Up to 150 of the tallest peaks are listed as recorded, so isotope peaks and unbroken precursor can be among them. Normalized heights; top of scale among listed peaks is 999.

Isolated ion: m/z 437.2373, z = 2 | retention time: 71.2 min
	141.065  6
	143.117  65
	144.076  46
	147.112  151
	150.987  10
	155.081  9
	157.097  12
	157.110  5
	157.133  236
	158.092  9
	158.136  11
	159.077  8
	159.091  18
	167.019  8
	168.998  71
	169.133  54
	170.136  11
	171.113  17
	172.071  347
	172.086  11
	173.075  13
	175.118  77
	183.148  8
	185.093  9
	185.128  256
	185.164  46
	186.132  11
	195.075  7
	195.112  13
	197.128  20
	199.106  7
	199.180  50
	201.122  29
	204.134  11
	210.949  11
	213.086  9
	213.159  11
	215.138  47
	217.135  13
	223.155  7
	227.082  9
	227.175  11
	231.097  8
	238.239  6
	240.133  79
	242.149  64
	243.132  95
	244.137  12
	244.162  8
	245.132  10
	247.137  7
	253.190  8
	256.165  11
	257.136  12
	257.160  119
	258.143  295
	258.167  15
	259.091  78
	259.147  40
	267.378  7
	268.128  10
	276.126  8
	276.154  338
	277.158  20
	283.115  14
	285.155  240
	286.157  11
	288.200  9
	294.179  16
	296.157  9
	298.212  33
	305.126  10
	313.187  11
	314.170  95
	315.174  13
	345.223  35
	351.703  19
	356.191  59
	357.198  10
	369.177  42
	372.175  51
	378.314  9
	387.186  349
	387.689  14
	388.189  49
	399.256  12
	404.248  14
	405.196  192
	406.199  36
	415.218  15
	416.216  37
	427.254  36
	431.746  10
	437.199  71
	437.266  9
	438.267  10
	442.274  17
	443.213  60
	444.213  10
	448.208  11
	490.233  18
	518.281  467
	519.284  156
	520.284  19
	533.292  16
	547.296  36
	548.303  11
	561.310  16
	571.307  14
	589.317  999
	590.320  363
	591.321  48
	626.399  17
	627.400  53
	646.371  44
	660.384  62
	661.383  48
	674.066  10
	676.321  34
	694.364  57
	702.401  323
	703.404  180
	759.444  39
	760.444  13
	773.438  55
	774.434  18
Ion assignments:
y_1: 147.112
y_2: 276.154
y_3: 405.196
y_4: 518.281
y_5: 589.317
y_6: 702.401
y_6(2+): 351.703
y_7: 773.438
b_2: 172.071
b_3: 285.155
b_4: 356.191
y_2-H2O: 258.143
y_3-H2O: 387.186
y_5-H2O: 571.307
a_2: 144.076
a_3: 257.160
internal-AL-CO: 157.133
internal-AL: 185.128
internal-LE-CO: 215.138
internal-EE-CO: 231.097
internal-LE: 243.132
internal-ALA: 256.165
internal-EE: 259.091
internal-ALE-H2O: 296.157
internal-LAL: 298.212
internal-ALE: 314.170
internal-LEE: 372.175
internal-LALE: 427.254
internal-ALEE: 443.213
internal-AL-CO isotope: 158.136
b_2 isotope: 173.075
internal-AL isotope: 186.132
internal-LE isotope: 244.137
y_2-H2O isotope: 259.147
y_2 isotope: 277.158
b_3 isotope: 286.157
internal-ALE isotope: 315.174
b_4 isotope: 357.198
y_3-H2O isotope: 388.189
y_3 isotope: 406.199
internal-ALEE isotope: 444.213
y_4 isotope: 519.284
y_4 2nd isotope: 520.284
y_5 isotope: 590.320
y_5 2nd isotope: 591.321
y_6 isotope: 703.404
Top candidate: [Carbamyl]-GALALEEK
Probability: 90%
PTMs: carbamylation on the N-terminus
Molecular formula: C37H64N10O14
Monoisotopic mass: 872.4603 Da
Error: -0.3 ppm
Share of listed intensity explained: 77%
Bond coverage: 7 of 7
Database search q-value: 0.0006
Taxon: Rattus norvegicus

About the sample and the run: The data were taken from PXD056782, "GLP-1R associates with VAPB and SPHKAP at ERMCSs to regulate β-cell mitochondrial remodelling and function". This one is from Rattus norvegicus. Proteolysis was carried out with trypsin. These are HCD spectra acquired on Q Exactive.